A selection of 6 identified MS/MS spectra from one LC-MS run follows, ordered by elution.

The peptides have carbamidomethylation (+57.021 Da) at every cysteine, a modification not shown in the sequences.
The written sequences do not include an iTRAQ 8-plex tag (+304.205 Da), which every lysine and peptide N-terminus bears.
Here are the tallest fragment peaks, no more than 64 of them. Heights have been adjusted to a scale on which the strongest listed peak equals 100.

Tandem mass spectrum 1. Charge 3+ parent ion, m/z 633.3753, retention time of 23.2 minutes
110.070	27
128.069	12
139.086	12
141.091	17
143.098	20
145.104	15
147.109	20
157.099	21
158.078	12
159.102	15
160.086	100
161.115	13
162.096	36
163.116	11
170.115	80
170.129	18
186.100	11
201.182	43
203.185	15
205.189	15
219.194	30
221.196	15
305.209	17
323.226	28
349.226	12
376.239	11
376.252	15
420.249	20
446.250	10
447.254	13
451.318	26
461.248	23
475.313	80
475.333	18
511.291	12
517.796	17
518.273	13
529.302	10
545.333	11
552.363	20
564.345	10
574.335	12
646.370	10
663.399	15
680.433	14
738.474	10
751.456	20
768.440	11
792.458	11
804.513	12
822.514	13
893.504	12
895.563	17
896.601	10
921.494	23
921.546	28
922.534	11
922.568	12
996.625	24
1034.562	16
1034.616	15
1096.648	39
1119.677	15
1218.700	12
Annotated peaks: y(1) at 451.318, y(2) at 552.363, y(3) at 680.433, y(4) at 751.456, y(4)++ at 376.239, b(3) at 663.399, b(4) at 792.458, b(5) at 921.494, b(5)++ at 461.248, b(6) at 1034.562, b(6)++ at 517.796, b(7)++ at 574.335, b(8) at 1218.700, b(2)-NH3 at 545.333, b(3)-NH3 at 646.370, a(5) at 893.504
Sequences that fit:
- TRTEELIAQTK, secure
Mods: only the fixed ones
Precursor mass error: -2.8 ppm
Share of listed intensity explained: 20%
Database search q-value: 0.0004
Organism: Mus musculus
Measured neutral mass: 1897.104 Da

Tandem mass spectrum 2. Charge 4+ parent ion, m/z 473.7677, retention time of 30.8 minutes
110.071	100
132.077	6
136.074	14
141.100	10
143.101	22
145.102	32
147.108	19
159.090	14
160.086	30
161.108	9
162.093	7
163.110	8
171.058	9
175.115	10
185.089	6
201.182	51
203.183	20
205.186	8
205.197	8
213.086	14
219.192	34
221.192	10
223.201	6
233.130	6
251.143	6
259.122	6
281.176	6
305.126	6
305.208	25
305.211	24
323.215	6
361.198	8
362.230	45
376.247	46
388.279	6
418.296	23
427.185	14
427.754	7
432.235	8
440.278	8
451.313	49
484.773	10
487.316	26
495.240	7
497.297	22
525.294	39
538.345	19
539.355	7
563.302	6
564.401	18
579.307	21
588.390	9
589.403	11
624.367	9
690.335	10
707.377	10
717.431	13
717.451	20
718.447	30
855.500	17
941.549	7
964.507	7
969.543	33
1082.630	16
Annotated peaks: y(1) at 175.115, y(2) at 361.198, y(3) at 432.235, y(4) at 579.307, b(1) at 362.230, b(2) at 525.294, b(3) at 624.367, y(5)-NH3 at 690.335, a(2) at 497.297, immonium Y at 136.074, immonium W at 159.090, tag ion at 305.211
Sequences that fit:
- GYVKEQFAWR, secure
Mods: only the fixed ones
Precursor mass error: -7.9 ppm
Share of listed intensity explained: 20%
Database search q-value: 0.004
Measured neutral mass: 1891.042 Da

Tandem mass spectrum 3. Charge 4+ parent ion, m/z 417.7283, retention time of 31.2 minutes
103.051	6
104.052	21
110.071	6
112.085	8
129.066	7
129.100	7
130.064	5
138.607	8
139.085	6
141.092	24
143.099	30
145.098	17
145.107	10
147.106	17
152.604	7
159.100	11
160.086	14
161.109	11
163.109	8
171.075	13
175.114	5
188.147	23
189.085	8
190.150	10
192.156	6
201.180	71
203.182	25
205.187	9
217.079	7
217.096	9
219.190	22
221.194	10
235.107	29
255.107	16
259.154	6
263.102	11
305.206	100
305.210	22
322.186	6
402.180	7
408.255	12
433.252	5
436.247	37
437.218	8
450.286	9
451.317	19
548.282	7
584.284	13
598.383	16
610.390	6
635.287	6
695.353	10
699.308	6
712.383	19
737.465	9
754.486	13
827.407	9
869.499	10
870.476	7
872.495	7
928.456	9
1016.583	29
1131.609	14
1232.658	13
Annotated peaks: y(1) at 451.317, y(2) at 598.383, y(3) at 754.486, y(4) at 869.499, y(5) at 1016.583, y(6) at 1131.609, y(7) at 1232.658, b(1) at 436.247, y(3)-NH3 at 737.465, a(1) at 408.255, immonium M at 104.052, tag ion at 305.210
Sequences that fit:
- MTDFDRFK, secure
Mods: only the fixed ones
Precursor mass error: -7.3 ppm
Share of listed intensity explained: 23%
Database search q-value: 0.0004
Measured neutral mass: 1666.884 Da

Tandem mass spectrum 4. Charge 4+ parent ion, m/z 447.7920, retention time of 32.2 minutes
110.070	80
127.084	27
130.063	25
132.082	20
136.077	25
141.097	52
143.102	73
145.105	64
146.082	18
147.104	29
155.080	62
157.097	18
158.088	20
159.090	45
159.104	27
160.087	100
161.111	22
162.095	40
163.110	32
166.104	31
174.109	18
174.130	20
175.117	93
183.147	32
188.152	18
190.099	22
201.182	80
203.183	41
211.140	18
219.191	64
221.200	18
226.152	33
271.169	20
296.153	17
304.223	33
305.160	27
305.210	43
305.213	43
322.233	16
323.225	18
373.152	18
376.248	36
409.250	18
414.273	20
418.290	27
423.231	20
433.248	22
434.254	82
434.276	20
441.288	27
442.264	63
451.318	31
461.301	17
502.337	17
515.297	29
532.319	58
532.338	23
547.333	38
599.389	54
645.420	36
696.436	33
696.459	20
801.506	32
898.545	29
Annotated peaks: y(1) at 175.117, y(4) at 502.337, y(5) at 599.389, y(6) at 696.436, b(1) at 434.254, b(2) at 547.333, tag ion at 305.210
Sequences that fit:
- ELIKPPTILR, probable
Mods: only the fixed ones
Precursor mass error: -5.9 ppm
Share of listed intensity explained: 16%
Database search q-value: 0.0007
Measured neutral mass: 1787.139 Da

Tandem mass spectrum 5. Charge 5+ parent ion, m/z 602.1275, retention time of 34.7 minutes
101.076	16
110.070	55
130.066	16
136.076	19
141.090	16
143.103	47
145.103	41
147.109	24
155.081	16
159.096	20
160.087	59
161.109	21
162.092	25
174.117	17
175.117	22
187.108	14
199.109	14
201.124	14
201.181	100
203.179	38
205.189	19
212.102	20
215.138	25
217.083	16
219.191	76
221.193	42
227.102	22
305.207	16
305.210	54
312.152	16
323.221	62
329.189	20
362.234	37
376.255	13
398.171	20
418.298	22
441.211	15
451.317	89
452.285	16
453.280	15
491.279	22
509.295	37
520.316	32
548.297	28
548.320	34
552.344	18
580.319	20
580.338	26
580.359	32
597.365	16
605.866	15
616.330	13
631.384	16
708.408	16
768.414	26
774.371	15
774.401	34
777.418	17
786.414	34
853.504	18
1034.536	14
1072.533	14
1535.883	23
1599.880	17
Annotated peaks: y(1) at 451.317, y(8) at 1599.880, b(1) at 452.285, b(2) at 509.295, b(3) at 580.338, b(4) at 708.408, y(8)-CH4SO at 1535.883, b(7)-H2O at 1034.536, a(3) at 552.344, tag ion at 305.210
Sequences that fit:
- FGAQQDTIEIPEKDLM[+15.9949]DK, probable
Mods: oxidation on M16
Precursor mass error: -4.5 ppm
Share of listed intensity explained: 18%
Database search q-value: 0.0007
Organism: Mus musculus
Measured neutral mass: 3005.601 Da

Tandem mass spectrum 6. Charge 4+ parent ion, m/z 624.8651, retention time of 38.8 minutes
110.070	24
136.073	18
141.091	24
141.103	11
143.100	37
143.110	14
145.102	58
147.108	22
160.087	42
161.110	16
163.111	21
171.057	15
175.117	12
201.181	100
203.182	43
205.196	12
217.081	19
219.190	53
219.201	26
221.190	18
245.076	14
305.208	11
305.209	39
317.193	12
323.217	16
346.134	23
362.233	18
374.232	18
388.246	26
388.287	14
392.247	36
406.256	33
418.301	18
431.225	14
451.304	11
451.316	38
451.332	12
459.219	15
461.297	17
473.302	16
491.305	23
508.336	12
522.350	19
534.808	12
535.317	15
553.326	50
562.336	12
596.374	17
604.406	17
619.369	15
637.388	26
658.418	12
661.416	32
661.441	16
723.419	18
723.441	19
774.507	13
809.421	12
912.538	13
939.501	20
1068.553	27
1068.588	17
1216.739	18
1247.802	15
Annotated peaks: y(1) at 451.316, y(2) at 522.350, y(3) at 637.388, y(5) at 1216.739, y(6)++ at 658.418, b(1) at 406.256, b(2) at 553.326, b(4) at 723.441, b(6) at 939.501, b(7) at 1068.553, y(3)-H2O at 619.369, b(2)-H2O at 535.317, a(3) at 596.374, tag ion at 305.209
Sequences that fit:
- TFAVTDELVFKDAK, secure
Mods: only the fixed ones
Precursor mass error: -3.6 ppm
Share of listed intensity explained: 24%
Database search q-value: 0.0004
Organism: Mus musculus
Measured neutral mass: 2495.431 Da

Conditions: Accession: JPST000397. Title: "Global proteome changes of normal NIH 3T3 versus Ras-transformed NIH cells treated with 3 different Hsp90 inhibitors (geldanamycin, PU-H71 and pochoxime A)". The material is from Mus musculus. Sample conditions: material: cultured fibroblast cells; time: 24 h treatment; medium: DMEM with 10% fetal bovine serum; mixed in run: normal NIH-3T3 and Ras-transformed NIH-3T3 cells treated with vehicle (DMSO), geldanamycin, PU-H71 or pochoxime A. Proteins were digested with trypsin. Instrument of acquisition: TripleTOF 5600.